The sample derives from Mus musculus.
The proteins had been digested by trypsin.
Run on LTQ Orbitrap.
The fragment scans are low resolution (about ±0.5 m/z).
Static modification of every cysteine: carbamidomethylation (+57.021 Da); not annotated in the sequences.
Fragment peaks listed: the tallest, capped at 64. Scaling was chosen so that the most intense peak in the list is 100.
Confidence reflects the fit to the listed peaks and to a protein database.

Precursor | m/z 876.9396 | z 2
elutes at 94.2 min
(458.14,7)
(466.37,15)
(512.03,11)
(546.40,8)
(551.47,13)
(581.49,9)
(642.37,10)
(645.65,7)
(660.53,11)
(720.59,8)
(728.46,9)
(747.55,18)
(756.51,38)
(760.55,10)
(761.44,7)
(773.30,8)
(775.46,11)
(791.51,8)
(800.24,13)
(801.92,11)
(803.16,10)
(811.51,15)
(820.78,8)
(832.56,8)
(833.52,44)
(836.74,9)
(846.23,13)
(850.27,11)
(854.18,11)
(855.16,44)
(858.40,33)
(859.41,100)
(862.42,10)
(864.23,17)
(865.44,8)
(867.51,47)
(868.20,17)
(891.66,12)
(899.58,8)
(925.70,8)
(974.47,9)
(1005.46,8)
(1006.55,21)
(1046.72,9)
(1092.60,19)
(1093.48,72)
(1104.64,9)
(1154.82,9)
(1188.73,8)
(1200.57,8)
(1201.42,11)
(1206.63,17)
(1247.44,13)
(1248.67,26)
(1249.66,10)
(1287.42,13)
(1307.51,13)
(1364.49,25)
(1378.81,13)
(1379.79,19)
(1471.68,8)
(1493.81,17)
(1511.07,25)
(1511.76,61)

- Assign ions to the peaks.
  466.37 (y4), 581.49 (y5 +D), 728.46 (y6 +F), 891.66 (y7 +Y), 1006.55 (y8 +D), 1093.48 (y9 +S), 1206.63 (y10 +L), 1307.51 (y11 +T), 1364.49 (y12 +G), 1511.76 (y13 +F), 756.51 (y13^2), 660.53 (b6), 862.42 (b8 +SD), 1287.42 (b11 +YFD), 1471.68 (b13 +AL), 1188.73 (y10-H2O), 1493.81 (y13-H2O), 642.37 (b6-H2O), 747.55 (b7 or y13-H2O^2), 867.51 (prec-H2O^2)

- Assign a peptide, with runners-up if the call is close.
  IQFGTLSDYFDALEK(+6)
Conf.: 0.99
Competing matches: nothing close

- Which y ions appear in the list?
  y4, y5, y6, y7, y8, y9, y10, y11, y12 and y13.

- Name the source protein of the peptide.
  Alpha-mannosidase 2 (Man2a1, P27046), residues 458 to 472.